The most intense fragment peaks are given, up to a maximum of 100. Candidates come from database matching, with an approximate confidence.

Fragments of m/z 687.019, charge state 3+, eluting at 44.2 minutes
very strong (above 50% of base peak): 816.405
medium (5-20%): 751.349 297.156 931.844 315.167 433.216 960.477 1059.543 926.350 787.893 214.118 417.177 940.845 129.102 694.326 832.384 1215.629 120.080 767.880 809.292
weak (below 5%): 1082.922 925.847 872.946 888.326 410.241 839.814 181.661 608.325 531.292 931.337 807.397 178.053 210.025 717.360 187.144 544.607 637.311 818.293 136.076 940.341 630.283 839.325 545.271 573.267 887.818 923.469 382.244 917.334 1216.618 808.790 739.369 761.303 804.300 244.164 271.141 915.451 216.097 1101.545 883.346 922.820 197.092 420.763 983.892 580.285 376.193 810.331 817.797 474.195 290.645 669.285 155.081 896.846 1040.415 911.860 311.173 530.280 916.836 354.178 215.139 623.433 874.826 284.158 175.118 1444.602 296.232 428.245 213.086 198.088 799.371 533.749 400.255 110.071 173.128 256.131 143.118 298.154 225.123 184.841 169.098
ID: VNTIPGFDGVVKDADE(+57.02)AVR (confidence 0.70)
Precursor neutral mass: 2058.035 Da
What each peak is:
* 175.118 = y1
* 531.292 = y4
* 717.360 = y6
* 832.384 = y7
* 960.477 = y8
* 1059.543 = y9
* 530.280 = y9^2
* 1215.629 = y11
* 608.325 = y11^2
* 739.369 = y13^2
* 767.880 = y14^2
* 816.405 = y15^2
* 872.946 = y16^2
* 923.469 = y17^2
* 214.118 = b2
* 315.167 = b3
* 428.245 = b4
* 807.397 = y15-H2O^2
* 197.092 = b2-NH3
* 297.156 = b3-H2O
* 410.241 = b4-H2O
* 400.255 = a4
* 155.081 = internal PG
* 187.144 = internal TI-CO
* 198.088 = internal NT-H2O
* 215.139 = internal TI
* 216.097 = internal NT
* 417.177 = internal PGFD
* 573.267 = internal PGFDGV
* 120.080 = imm. F

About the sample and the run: Sampled organism(s): Mus musculus. Sample details: material: keratinocytes; genotype: Cre-inducible TurboID-MAP3K1 transgenic. Cleavage enzyme: trypsin. The fragmentation method was HCD, and the measurements were made on Orbitrap Eclipse.